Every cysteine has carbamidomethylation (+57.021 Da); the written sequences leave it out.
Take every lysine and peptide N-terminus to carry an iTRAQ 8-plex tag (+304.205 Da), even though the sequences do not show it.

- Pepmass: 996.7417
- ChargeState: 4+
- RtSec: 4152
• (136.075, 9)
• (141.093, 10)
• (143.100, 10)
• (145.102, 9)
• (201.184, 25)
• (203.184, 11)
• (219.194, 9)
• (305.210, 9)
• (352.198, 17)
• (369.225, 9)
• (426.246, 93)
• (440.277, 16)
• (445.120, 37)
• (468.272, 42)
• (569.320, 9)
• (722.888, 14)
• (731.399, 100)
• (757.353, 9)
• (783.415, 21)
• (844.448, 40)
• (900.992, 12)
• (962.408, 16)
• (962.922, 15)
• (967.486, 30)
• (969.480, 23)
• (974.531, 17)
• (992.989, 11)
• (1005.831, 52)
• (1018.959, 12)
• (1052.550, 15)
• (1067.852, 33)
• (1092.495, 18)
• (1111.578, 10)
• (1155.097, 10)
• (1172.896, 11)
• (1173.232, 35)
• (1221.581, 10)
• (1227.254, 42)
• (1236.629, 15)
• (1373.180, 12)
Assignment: YTVDADDRSGEYSCIFLPEPVGRGNINVEGPPR, probability 90%
PTMs: only the fixed ones; Formula: C166[13C]7H267N48[15N]O57S; Error: -1.2 ppm; Intensity explained: 75%; Backbone bonds with an ion: 14 of 32; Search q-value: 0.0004; From protein: Basigin (Bsg, P26453); Protein positions: 190-222; Measured neutral mass: 3982.938 Da; Order not fixed by the main ion series: V3-D4, A5-D6, R8-E11, Y12-C14, P18-E19, P20-R23, G24-E29, P31-R33
Ions assigned:
imm Y: 136.075
tag ion: 305.210
y3-NH3: 352.198
y3: 369.225
y4: 426.246
a1: 440.277
b1: 468.272
b2: 569.320
y14-NH3^2: 722.888
y14^2: 731.399
b11^2: 757.353
b4: 783.415
y16^2: 844.448
y17^2: 900.992
b14^2: 962.408
b14^2 iso1: 962.922
y26^3: 967.486
b6: 969.480
y18^2: 974.531
y27^3: 1005.831
b15^2: 1018.959
y10: 1052.550
y29^3: 1067.852
b16^2: 1092.495
y32^3: 1172.896
y32^3 iso1: 1173.232

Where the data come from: Taxon: Rattus rattus. Recorded for this sample: material: INS-1E insulinoma cells; strain: INS-1E. Digestion was done with trypsin. MS2 spectra: HCD, acquired on LTQ Orbitrap Velos.